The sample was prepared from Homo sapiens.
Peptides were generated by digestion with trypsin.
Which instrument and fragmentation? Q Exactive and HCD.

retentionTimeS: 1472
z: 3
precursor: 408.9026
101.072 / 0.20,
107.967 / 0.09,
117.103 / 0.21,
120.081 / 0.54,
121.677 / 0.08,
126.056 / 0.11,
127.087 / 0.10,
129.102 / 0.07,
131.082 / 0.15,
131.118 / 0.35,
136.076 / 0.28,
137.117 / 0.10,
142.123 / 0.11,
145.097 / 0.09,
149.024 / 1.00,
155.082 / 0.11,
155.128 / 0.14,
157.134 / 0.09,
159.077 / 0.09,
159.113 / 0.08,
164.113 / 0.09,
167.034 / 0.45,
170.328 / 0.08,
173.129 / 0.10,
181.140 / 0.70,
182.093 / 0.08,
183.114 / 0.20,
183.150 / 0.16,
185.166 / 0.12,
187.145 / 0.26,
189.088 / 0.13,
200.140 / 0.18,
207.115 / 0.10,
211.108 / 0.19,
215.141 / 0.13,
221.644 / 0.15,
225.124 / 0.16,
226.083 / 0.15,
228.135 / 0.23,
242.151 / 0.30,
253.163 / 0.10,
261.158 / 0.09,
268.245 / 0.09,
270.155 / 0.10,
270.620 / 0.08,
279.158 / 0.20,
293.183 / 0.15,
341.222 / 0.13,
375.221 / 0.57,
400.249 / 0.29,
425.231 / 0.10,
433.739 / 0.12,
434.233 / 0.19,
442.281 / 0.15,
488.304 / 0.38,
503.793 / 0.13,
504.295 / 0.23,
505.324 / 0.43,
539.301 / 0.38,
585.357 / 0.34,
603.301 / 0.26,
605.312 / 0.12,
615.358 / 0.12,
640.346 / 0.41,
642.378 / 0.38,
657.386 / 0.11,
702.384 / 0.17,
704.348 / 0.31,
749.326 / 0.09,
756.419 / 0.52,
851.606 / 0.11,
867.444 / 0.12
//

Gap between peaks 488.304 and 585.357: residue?
The difference is 97.053, which corresponds to proline (P), residue mass 97.053.

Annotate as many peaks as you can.
181.14 = y1 +R(+6) | 375.22 = y3 +GH | 488.30 = y4 +I | 585.36 = y5 +P | 293.18 = y5(2+) | 642.38 = y6 +G | 756.42 = y7 +N | 242.15 = b2 +LQ | 341.22 = b3 +V | 640.35 = b6 +QNG | 164.11 = y1-NH3 | 867.44 = y8-NH3 | 434.23 = y8-NH3(2+) | 225.12 = b2-NH3 | 101.07 = imm Q

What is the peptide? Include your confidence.
LQVQNGPIGHR(+6), very strong, 99%

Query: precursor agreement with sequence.
Theoretical m/z = 408.9016, thus error = +2.4 ppm.

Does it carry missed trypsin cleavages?
The peptide contains none.